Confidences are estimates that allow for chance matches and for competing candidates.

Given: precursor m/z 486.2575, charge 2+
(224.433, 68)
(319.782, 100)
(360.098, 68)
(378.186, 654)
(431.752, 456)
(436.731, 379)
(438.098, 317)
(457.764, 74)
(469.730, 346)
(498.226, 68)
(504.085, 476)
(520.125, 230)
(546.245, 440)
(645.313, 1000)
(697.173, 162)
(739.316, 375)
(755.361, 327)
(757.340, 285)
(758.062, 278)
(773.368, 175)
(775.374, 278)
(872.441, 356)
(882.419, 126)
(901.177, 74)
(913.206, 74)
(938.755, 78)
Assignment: VVQVY[+79.9663]RK (very high, 99%)
Modified residues: phosphorylation on Y5; Precursor error: +0.3 ppm; Intensity explained: 27%; Bonds covered: 4 of 6; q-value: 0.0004; Precursor neutral mass: 970.500 Da; Stretches of unproven order: Y5-K7
Marked peaks: y3 (546.25), y4 (645.31), y5 (773.37), y6 (872.44)

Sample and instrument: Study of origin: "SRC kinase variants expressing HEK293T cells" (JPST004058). Sampled organism(s): Homo sapiens. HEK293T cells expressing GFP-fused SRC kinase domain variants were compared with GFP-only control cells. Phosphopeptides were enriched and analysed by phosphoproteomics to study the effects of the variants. The sample: strain: HEK293T; material: cell lysate; extract: TiO2 phosphopeptide enrichment. Proteins were digested with trypsin.